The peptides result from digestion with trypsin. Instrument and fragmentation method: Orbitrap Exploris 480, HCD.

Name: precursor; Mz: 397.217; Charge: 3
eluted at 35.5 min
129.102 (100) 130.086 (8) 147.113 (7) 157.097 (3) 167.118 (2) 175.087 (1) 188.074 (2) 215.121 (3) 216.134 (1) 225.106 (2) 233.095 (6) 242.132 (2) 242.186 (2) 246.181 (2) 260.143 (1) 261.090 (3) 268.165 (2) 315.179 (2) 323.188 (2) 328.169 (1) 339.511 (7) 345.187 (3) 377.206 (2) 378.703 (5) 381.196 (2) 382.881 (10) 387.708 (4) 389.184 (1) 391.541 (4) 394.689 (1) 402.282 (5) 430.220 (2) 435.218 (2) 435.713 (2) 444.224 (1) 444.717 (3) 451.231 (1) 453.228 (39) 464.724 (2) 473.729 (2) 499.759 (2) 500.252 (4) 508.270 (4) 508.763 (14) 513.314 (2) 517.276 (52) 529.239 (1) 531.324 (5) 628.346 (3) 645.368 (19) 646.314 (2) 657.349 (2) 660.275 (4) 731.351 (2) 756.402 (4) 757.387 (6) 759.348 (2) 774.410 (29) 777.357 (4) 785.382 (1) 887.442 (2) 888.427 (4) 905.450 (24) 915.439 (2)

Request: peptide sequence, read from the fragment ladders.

Precursor record: m/z 397.217 | charge 3+ | neutral mass 1188.629 Da.

y fragments, read from the C-terminus, starting with one water and one proton (19.018):
y1 147.113: +128.095 = K
y2 246.181: +99.068 = V
y3 402.282: +156.101 = R
y4 531.324: +129.042 = E
y5 645.368: +114.044 = N
y6 774.410: +129.042 = E
y7 905.450: +131.040 = M
From the end of the y ladder to the whole peptide (MH+): 284.19 = possibly K + R (order not shown)

These singly charged ions give only part of the sequence: {284.19}MENERVK.

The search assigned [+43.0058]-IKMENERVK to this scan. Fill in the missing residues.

- [+43.0058]-IK: calculated 284.185, observed 284.19
The whole peptide comes to 1188.628 Da, against 1188.629 measured.

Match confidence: 0.90
Matched peaks: a(1)+ at 129.102, y(8)++ at 517.276, y(7)++ at 453.228, y(6)+ at 774.410, y(7)+ at 905.450, y(5)+ at 645.368, y(8)-NH3++ at 508.763, y(1)-NH3+ at 130.086, y(1)+ at 147.113, y(6)-NH3+ at 757.387, internal-ME-CO at 233.095, y(4)+ at 531.324, y(6)-H2O++ at 378.703, y(3)+ at 402.282, y(6)++ at 387.708, p-NH3+++ at 391.541, y(7)-NH3+ at 888.427, y(8)-H2O++ at 508.270, y(6)-H2O+ at 756.402, internal-ME at 261.090, y(5)-NH3+ at 628.346, y(7)-NH3++ at 444.717, y(8)+++ at 345.187, b(1)+ at 157.097, b(2)-NH3+ at 268.165, y(5)++ at 323.188, y(2)+ at 246.181, y(7)-H2O+ at 887.442, y(4)-H2O+ at 513.314, internal-KM at 260.143, internal-KME at 389.184, internal-ENER at 529.239, y(7)-H2O++ at 444.224